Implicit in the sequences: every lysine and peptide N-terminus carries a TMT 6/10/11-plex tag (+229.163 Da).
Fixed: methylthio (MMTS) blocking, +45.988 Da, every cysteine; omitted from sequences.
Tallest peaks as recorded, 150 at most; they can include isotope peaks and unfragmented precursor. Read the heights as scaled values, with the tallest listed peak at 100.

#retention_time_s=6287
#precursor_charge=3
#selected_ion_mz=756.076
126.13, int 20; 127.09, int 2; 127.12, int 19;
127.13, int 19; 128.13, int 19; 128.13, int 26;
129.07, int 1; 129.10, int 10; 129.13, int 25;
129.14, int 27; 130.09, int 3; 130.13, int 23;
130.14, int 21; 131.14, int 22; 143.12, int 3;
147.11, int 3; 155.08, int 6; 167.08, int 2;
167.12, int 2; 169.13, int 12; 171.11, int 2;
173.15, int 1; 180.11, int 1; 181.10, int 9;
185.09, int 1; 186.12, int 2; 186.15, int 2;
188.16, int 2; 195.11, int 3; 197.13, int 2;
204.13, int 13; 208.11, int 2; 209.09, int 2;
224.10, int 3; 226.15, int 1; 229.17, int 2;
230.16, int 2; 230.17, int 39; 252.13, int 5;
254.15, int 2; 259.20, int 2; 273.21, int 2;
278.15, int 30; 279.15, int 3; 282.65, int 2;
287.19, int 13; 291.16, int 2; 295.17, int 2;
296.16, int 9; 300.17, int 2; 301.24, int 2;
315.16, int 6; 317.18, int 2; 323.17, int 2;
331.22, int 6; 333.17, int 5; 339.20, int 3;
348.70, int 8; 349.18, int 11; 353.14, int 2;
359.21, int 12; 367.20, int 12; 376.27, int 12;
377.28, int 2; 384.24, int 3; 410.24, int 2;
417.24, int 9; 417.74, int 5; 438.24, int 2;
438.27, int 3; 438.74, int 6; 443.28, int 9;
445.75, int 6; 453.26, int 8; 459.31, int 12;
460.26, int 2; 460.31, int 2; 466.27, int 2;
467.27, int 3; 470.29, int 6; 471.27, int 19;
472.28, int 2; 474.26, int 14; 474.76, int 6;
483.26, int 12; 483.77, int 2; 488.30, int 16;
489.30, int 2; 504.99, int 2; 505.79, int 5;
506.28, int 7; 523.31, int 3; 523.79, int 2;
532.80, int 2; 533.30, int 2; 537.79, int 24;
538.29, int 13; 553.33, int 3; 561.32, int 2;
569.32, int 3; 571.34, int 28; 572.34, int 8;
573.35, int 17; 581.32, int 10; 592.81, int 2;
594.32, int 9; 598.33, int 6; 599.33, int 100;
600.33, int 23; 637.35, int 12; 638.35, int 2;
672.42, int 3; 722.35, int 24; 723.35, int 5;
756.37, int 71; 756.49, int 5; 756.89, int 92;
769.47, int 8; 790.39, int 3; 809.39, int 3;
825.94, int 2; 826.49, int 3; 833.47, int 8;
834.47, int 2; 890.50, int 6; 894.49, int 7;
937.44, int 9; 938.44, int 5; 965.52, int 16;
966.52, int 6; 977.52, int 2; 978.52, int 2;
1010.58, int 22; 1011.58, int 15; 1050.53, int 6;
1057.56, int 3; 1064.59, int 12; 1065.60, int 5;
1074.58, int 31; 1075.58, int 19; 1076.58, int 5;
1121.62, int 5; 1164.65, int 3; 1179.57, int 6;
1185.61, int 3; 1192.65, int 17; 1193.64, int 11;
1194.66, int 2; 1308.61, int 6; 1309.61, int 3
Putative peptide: GPSQPPTAVQPSGPVNM(ox)K (prob. 99%)
Mods: oxidation on M17
Formula: C93[13C]8H166N24[15N]2O30S
Monoisotopic mass: 2265.2193 Da
Cleavages seen: 14 of 17
Observed mass: 2265.206 Da
Order not fixed by the main ion series: P5-T7, P14-V15
Assigned peaks: 126.13 reporter ion | 127.09 int(GP-CO) | 127.12 reporter ion | 127.13 reporter ion | 128.13 reporter ion | 128.13 reporter ion | 129.13 reporter ion | 129.14 reporter ion | 130.13 reporter ion | 130.14 reporter ion | 131.14 reporter ion | 143.12 int(AV-CO) | 155.08 int(GP) | 167.08 int(PS-H2O) | 167.12 int(PP-CO) | 169.13 int(PV-CO) | 171.11 int(AV) | 185.09 int(PS) | 195.11 int(PP) | 197.13 int(PV) | 230.17 whole tag | 254.15 int(GPV) | 259.20 a1 | 278.15 int(PPT-H2O) | 279.15 int(PPT-H2O) isotope | 287.19 b1 | 296.16 int(PPT) | 323.17 int(QPP) | 367.20 int(PPTA) | 376.27 y1 | 377.28 y1 isotope | 384.24 b2 | 417.24 y5++ | 417.74 y5++ isotope | 443.28 a3 | 445.75 y6++ | 453.26 b3-H2O | 459.31 y2-CH4SO | 460.31 y2-CH4SO isotope | 466.27 int(PPTAV) | 471.27 b3 | 472.28 b3 isotope | 505.79 y8-CH4SO++ | 506.28 y2-NH3 | 523.31 y2 | 537.79 y8++ | 538.29 y8++ isotope | 571.34 a4 | 572.34 a4 isotope | 573.35 y3-CH4SO | 581.32 b4-H2O | 592.81 y9-H2O++ | 594.32 int(PPTAVQ) | 599.33 b4 | 600.33 b4 isotope | 637.35 y3 | 638.35 y3 isotope | 672.42 y4-CH4SO | 769.47 y5-CH4SO | 825.94 y14-NH3++ | 826.49 y6-CH4SO | 833.47 y5 | 834.47 y5 isotope | 890.50 y6 | 894.49 b7 | 965.52 b8 | 966.52 b8 isotope | 977.52 y7 | 978.52 y7 isotope | 1010.58 y8-CH4SO | 1011.58 y8-CH4SO isotope | 1057.56 y8-NH3 | 1064.59 b9 | 1065.60 b9 isotope | 1074.58 y8 | 1075.58 y8 isotope | 1076.58 y8 2nd isotope | 1164.65 a10 | 1185.61 y9-NH3 | 1192.65 b10 | 1193.64 b10 isotope

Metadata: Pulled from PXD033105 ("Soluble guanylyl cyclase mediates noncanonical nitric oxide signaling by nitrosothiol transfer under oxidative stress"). Species in the dataset: Mus musculus and Rattus norvegicus. The peptides come from proteins digested with trypsin. The mass spectrometer was Q Exactive HF.